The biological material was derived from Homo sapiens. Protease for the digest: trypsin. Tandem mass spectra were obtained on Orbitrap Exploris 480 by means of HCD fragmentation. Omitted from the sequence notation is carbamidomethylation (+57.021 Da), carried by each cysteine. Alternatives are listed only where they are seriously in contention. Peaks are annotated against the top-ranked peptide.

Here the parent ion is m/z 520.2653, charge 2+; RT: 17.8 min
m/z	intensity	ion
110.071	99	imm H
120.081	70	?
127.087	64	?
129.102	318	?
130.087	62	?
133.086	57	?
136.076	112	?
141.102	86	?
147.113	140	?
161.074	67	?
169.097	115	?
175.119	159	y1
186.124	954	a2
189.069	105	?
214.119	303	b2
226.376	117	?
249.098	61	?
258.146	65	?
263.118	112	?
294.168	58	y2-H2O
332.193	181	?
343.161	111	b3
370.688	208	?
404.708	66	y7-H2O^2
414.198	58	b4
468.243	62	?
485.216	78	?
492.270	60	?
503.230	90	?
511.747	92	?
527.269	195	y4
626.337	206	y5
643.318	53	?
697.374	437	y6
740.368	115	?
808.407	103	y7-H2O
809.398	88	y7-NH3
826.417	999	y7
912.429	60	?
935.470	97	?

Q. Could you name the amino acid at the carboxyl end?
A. That is arginine (R).

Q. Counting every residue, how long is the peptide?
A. It contains 9 residues.

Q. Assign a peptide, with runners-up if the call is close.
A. NVEAVNTHR
Estimated confidence: firm, 99%